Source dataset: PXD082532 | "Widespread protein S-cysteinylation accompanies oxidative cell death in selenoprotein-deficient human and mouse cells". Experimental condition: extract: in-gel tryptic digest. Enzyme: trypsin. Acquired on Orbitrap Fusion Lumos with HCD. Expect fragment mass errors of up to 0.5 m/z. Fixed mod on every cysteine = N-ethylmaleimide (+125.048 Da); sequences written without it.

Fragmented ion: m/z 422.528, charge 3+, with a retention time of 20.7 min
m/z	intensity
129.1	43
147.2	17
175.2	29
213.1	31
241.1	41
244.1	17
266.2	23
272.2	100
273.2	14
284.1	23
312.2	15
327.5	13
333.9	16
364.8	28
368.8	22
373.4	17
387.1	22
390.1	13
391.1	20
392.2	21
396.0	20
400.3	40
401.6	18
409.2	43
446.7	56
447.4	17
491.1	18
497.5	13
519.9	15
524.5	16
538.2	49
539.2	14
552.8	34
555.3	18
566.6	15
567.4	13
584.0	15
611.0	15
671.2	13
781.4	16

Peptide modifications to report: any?
Negative.

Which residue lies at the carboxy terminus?
Arginine, symbol R.

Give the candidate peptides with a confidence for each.
CGAQDKEHPR [confident, 99%]

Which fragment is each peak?
mz,ion
272.2,y(2)
538.2,y(4)
409.2,y(3)
175.2,y(1)
364.8,b(6)++ or b(9)+++
392.2,y(3)-NH3
391.1,y(6)++ or y(3)-H2O
491.1,y(8)++
781.4,y(6)
333.9,y(5)++
539.2,y(4) iso1